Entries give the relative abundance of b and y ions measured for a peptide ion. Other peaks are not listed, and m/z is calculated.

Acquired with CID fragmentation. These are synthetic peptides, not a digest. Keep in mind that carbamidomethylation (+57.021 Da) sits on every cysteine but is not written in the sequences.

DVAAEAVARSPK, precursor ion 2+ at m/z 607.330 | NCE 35
[215.103,25] = b2
[244.166,38] = y2
[286.140,35] = b3
[329.206,10] = y6(2+)
[331.198,22] = y3
[357.177,25] = b4
[429.246,12] = y8(2+)
[442.235,18] = b9(2+)
[464.764,50] = y9(2+)
[485.751,10] = b10(2+)
[486.219,22] = b5
[487.299,30] = y4
[500.283,95] = y10(2+)
[534.278,12] = b11(2+)
[549.817,98] = y11(2+)
[557.257,50] = b6
[558.336,80] = y5
[656.325,18] = b7
[657.404,62] = y6
[727.362,8] = b8
[728.441,100] = y7
[857.484,60] = y8
[883.463,43] = b9
[928.521,40] = y9
[970.495,50] = b10
[999.558,27] = y10
[1067.548,10] = b11

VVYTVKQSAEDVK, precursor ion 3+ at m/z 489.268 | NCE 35
[199.144,6] = b2
[246.181,3] = y2
[553.298,6] = b10(2+)
[610.812,2] = b11(2+)
[634.330,100] = y11(2+)
[648.320,1] = y6
[683.864,2] = y12(2+)

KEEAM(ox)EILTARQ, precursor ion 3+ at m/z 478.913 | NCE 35
[147.076,10] = y1
[229.616,2] = b4(2+)
[238.135,7] = y4(2+)
[258.145,2] = b2
[294.677,18] = y5(2+)
[303.178,15] = y2
[351.219,5] = y6(2+)
[367.655,21] = b6(2+)
[374.215,31] = y3
[387.187,6] = b3
[415.740,13] = y7(2+)
[424.197,100] = b7(2+)
[458.225,29] = b4
[475.262,5] = y4
[489.258,2] = y8(2+)
[524.776,2] = y9(2+)
[531.263,46] = b9(2+)
[566.781,6] = b10(2+)
[588.346,84] = y5
[589.298,52] = y10(2+)
[605.260,10] = b5
[644.832,89] = b11(2+)
[653.819,20] = y11(2+)
[701.430,3] = y6
[734.303,39] = b6
[830.473,7] = y7
[847.387,24] = b7
[960.471,3] = b8

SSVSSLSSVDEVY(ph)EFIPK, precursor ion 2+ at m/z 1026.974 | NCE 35
[357.250,6] = y3
[361.172,2] = b4
[448.204,2] = b5
[504.318,6] = y4
[561.288,6] = b6
[633.361,9] = y5
[648.320,6] = b7
[659.802,2] = y10(2+)
[703.318,2] = y11(2+)
[735.352,4] = b8
[803.376,2] = y13(2+)
[834.420,7] = b9
[846.892,5] = y14(2+)
[876.390,45] = y6
[890.408,13] = y15(2+)
[939.942,5] = y16(2+)
[949.447,11] = b10
[975.459,23] = y7
[983.458,10] = y17(2+)
[1078.490,4] = b11
[1104.501,4] = y8
[1177.558,11] = b12
[1219.528,100] = y9
[1318.597,23] = y10
[1405.629,39] = y11
[1420.588,7] = b13
[1492.661,49] = y12
[1549.630,7] = b14
[1605.745,8] = y13
[1692.777,6] = y14
[1696.699,7] = b15
[1779.809,2] = y15
[1809.783,44] = b16
[1878.877,2] = y16
[1906.836,1] = b17

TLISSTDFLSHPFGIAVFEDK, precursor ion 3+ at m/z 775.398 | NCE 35
[328.223,3] = b3
[415.255,1] = b4
[561.795,1] = y10(2+)
[630.325,4] = y11(2+)
[673.841,4] = y12(2+)
[708.356,1] = y6
[730.383,3] = y13(2+)
[803.917,3] = y14(2+)
[861.430,5] = y15(2+)
[911.954,10] = y16(2+)
[955.470,18] = y17(2+)
[978.514,2] = b9
[998.986,74] = y18(2+)
[1055.528,100] = y19(2+)
[1122.583,1] = y10

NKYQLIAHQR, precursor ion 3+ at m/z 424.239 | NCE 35
[136.074,3] = imm. Y
[175.119,5] = y1
[220.622,15] = y3(2+)
[243.145,8] = b2
[256.140,15] = y4(2+)
[267.637,2] = b4(2+)
[303.178,18] = y2
[312.682,12] = y5(2+)
[324.179,8] = b5(2+)
[369.224,8] = y6(2+)
[380.721,20] = b6(2+)
[406.208,10] = b3
[416.240,4] = b7(2+)
[433.254,7] = y7(2+)
[440.236,43] = y3
[484.769,3] = b8(2+)
[511.274,99] = y4
[514.785,100] = y8(2+)
[534.267,11] = b4
[548.799,2] = b9(2+)
[578.833,8] = y9(2+)
[624.358,22] = y5
[647.351,34] = b5
[737.442,11] = y6
[760.435,4] = b6
[831.472,2] = b7
[865.500,1] = y7

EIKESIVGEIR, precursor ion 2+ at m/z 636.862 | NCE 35
[243.134,3] = b2
[288.203,48] = y2
[294.155,1] = b5(2+)
[350.697,2] = b6(2+)
[371.229,5] = b3
[417.246,8] = y3
[428.742,3] = b8(2+)
[451.751,4] = y8(2+)
[474.267,56] = y4
[493.264,1] = b9(2+)
[500.271,15] = b4
[515.798,100] = y9(2+)
[572.340,87] = y10(2+)
[573.336,66] = y5
[587.304,6] = b5
[686.420,23] = y6
[700.388,8] = b6
[773.452,86] = y7
[799.456,6] = b7
[856.477,5] = b8
[902.494,89] = y8
[985.520,14] = b9
[1030.589,24] = y9
[1098.604,7] = b10
[1143.673,2] = y10

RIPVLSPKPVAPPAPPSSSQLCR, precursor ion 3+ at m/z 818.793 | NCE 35
[270.192,2] = b2
[466.314,4] = b4
[467.724,2] = y8(2+)
[494.819,3] = b9(2+)
[516.251,24] = y9(2+)
[544.353,2] = b10(2+)
[551.769,3] = y10(2+)
[579.398,19] = b5
[579.872,11] = b11(2+)
[600.296,3] = y11(2+)
[628.398,2] = b12(2+)
[648.822,100] = y12(2+)
[663.324,2] = y5
[666.430,17] = b6
[676.924,3] = b13(2+)
[684.340,5] = y13(2+)
[712.443,19] = b14(2+)
[750.356,2] = y6
[760.969,3] = b15(2+)
[782.401,8] = y15(2+)
[809.496,3] = b16(2+)
[837.388,2] = y7
[891.577,12] = b8
[894.975,1] = y17(2+)
[934.441,8] = y8
[938.491,1] = y18(2+)
[988.630,2] = b9
[1031.494,34] = y9
[1060.615,2] = b21(2+)
[1087.699,7] = b10
[1093.094,3] = y21(2+)
[1102.531,3] = y10
[1140.630,2] = b22(2+)
[1149.636,3] = y22(2+)
[1158.736,60] = b11
[1199.584,15] = y11
[1296.636,30] = y12
[1367.674,3] = y13
[1423.878,5] = b14
[1563.795,2] = y15

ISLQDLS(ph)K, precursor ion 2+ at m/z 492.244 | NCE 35
[147.113,3] = y1
[201.123,76] = b2
[314.207,18] = b3
[335.644,1] = y5(2+)
[392.186,22] = y6(2+)
[427.195,18] = y3
[435.702,16] = y7(2+)
[442.266,39] = b4
[542.222,36] = y4
[557.293,30] = b5
[670.281,20] = y5
[783.365,100] = y6
[837.375,5] = b7
[870.397,47] = y7

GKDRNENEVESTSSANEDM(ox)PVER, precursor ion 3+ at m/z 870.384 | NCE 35
[301.151,2] = b3
[304.162,9] = y2
[324.163,1] = y5(2+)
[403.230,2] = y3
[407.694,2] = b7(2+)
[457.252,1] = b4
[472.215,6] = b8(2+)
[500.283,68] = y4
[503.219,4] = y8(2+)
[521.749,10] = b9(2+)
[538.737,3] = y9(2+)
[582.253,5] = y10(2+)
[586.271,21] = b10(2+)
[625.770,5] = y11(2+)
[629.787,12] = b11(2+)
[647.318,40] = y5
[676.293,6] = y12(2+)
[680.310,40] = b12(2+)
[700.337,8] = b6
[719.809,2] = y13(2+)
[723.826,45] = b13(2+)
[762.345,55] = y6
[767.342,38] = b14(2+)
[784.331,6] = y14(2+)
[802.861,85] = b15(2+)
[814.380,8] = b7
[833.865,2] = y15(2+)
[859.882,34] = b16(2+)
[891.388,24] = y7
[898.386,3] = y16(2+)
[924.404,57] = b17(2+)
[943.423,8] = b8
[955.408,3] = y17(2+)
[981.917,51] = b18(2+)
[1005.431,74] = y8
[1019.929,1] = y18(2+)
[1042.491,17] = b9
[1055.435,100] = b19(2+)
[1076.468,44] = y9
[1103.961,3] = b20(2+)
[1153.495,32] = b21(2+)
[1155.001,15] = y20(2+)
[1163.500,48] = y10
[1171.534,16] = b10
[1212.514,4] = y21(2+)
[1218.017,31] = b22(2+)
[1250.532,38] = y11
[1258.566,5] = b11
[1351.579,9] = y12
[1359.614,5] = b12
[1438.611,10] = y13
[1446.646,2] = b13
[1533.678,1] = b14
[1567.654,4] = y14
[1604.715,2] = b15

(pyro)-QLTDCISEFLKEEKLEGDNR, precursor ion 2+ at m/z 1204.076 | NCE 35
[441.198,9] = b4
[461.210,17] = y4
[590.253,13] = y5
[601.229,13] = b5
[703.337,19] = y6
[714.313,14] = b6
[739.386,4] = y12(2+)
[801.345,4] = b7
[803.907,3] = y13(2+)
[831.432,30] = y7
[847.423,11] = y14(2+)
[903.965,7] = y15(2+)
[930.387,5] = b8
[960.474,38] = y8
[973.974,1] = b16(2+)
[983.981,100] = y16(2+)
[1041.494,8] = y17(2+)
[1059.999,4] = b18(2+)
[1077.456,8] = b9
[1089.517,54] = y9
[1092.018,7] = y18(2+)
[1117.020,1] = b19(2+)
[1190.540,2] = b10
[1217.612,36] = y10
[1318.635,2] = b11
[1330.696,30] = y11
[1447.677,16] = b12
[1477.765,33] = y12
[1576.720,14] = b13
[1606.807,9] = y13
[1693.839,25] = y14
[1704.815,10] = b14
[1806.923,2] = y15
[1817.899,7] = b15
[1946.942,16] = b16

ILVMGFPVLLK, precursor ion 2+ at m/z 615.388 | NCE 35
[227.175,35] = b2
[260.197,3] = y2
[326.244,34] = b3
[373.281,3] = y3
[452.770,2] = y8(2+)
[457.284,16] = b4
[472.349,2] = y4
[502.304,35] = y9(2+)
[514.306,15] = b5
[558.846,23] = y10(2+)
[569.402,25] = y5
[661.374,12] = b6
[716.471,27] = y6
[758.427,1] = b7
[773.492,96] = y7
[857.495,3] = b8
[904.532,85] = y8
[970.579,6] = b9
[1003.601,100] = y9
[1083.663,8] = b10
[1116.685,7] = y10

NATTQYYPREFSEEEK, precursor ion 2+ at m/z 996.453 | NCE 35
[388.183,1] = b4
[405.198,4] = y3
[516.241,4] = b5
[527.246,1] = y8(2+)
[534.241,4] = y4
[621.273,12] = y5
[657.304,3] = y10(2+)
[679.305,9] = b6
[738.836,3] = y11(2+)
[768.341,15] = y6
[794.357,5] = b13(2+)
[802.865,8] = y12(2+)
[842.368,7] = b7
[853.389,25] = y13(2+)
[858.879,5] = b14(2+)
[897.384,5] = y7
[903.913,51] = y14(2+)
[923.400,4] = b15(2+)
[939.421,17] = b8
[1053.485,10] = y8
[1095.522,4] = b9
[1150.537,100] = y9
[1224.564,13] = b10
[1313.601,59] = y10
[1371.633,20] = b11
[1458.665,17] = b12
[1476.664,31] = y11
[1587.707,28] = b13
[1604.723,8] = y12
[1705.770,10] = y13
[1716.750,32] = b14
[1806.818,3] = y14
[1845.793,16] = b15